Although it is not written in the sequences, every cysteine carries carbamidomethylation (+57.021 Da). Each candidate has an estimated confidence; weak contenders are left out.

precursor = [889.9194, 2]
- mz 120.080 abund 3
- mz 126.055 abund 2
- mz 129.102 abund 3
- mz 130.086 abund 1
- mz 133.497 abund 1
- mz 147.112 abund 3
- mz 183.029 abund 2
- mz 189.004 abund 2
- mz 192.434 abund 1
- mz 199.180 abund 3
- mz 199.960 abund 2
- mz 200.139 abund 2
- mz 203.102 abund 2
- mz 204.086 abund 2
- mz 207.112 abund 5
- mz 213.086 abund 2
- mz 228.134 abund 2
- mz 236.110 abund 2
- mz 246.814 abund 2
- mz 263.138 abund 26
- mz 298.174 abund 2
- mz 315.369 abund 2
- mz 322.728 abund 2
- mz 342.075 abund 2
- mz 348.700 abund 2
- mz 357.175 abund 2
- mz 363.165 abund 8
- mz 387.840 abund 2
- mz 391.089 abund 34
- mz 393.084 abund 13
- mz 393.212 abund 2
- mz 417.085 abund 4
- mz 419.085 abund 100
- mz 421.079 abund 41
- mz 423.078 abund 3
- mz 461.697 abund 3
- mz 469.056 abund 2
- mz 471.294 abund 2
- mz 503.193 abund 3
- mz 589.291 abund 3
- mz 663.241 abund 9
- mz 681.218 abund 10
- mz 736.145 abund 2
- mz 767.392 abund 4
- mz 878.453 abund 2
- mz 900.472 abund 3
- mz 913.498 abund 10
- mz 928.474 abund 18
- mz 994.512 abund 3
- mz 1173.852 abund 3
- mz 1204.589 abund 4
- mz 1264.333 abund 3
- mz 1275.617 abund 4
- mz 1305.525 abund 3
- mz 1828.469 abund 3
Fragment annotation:
- 928.474: y8
- 1204.589: y10
- 1275.617: y11
- 129.102: y1-H2O
- 120.080: imm F
- 589.291: y5
- 147.112: y1
- 357.175: b3
- 228.134: b2
- 200.139: a2
- 130.086: y1-NH3
Best match: NLEM(ox)AFEPEIK(fo)DNGK
Certainty: less likely
Observed mass: 1777.824 Da

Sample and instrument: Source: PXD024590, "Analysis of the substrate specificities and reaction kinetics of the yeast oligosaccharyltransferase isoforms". This sample is of Saccharomyces cerevisiae origin. Recorded for this sample: strain: BY4742 derivative; material: purified oligosaccharyltransferase complex; genotype: OST3 complex only (ost6 deletion, OST3 overexpression, OST4-1D4 tag); extract: tryptic peptides, EndoH deglycosylated. enzyme=trypsin. Spectra were recorded on Q Exactive using HCD fragmentation.